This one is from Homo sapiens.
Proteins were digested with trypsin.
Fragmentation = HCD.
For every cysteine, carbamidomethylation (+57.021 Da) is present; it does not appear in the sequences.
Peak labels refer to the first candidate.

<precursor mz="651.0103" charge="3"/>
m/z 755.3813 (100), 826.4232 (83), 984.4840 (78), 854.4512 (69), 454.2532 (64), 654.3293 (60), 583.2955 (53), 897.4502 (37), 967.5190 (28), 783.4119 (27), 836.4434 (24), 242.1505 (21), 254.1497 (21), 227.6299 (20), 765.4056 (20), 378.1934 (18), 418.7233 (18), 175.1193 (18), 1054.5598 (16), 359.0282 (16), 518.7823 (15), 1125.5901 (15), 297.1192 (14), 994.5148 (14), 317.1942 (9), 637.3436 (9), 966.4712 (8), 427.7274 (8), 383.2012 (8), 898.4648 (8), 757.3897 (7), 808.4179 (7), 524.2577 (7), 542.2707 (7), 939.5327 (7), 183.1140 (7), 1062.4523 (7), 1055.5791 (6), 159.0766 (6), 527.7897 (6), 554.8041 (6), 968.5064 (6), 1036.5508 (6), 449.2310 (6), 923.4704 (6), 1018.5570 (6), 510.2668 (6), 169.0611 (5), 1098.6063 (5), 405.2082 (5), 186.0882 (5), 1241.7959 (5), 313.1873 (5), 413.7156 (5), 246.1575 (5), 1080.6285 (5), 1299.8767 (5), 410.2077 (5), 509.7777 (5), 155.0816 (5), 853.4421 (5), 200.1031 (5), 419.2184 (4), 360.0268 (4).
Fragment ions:
175.1193,y1
246.1575,y2
317.1942,y3
454.2532,y4
227.6299,y4++
583.2955,y5
654.3293,y6
755.3813,y7
378.1934,y7++
826.4232,y8
413.7156,y8++
897.4502,y9
449.2310,y9++
984.4840,y10
542.2707,b5
783.4119,b7
854.4512,b8
427.7274,b8++
967.5190,b9
1054.5598,b10
527.7897,b10++
1125.5901,b11
853.4421,b17++
808.4179,y8-H2O
966.4712,y10-H2O
169.0611,b2-H2O
297.1192,b3-H2O
524.2577,b5-H2O
637.3436,b6-H2O
765.4056,b7-H2O
383.2012,b7-H2O++
836.4434,b8-H2O
418.7233,b8-H2O++
419.2184,b8-NH3++
1036.5508,b10-H2O
518.7823,b10-H2O++
159.0766,a2
939.5327,a9
186.0882,internal-GQ
200.1031,internal-QA
242.1505,internal-LQ
313.1873,internal-LQA
Best candidate: EGQARLQALSAATAEHAAR
Reliability: 0.99
Other possibilities: none close
PTMs: none | Elemental formula: C80H135N29O28 | Calculated monoisotopic mass: 1950.0031 Da | Protein match: Ras association domain-containing protein 7 (RASSF7, Q02833) | Residues: 188-206 | Protein's organism: Homo sapiens | Measured neutral mass: 1950.009 Da | Residues whose order the peaks leave open: E1-R5, L6-Q7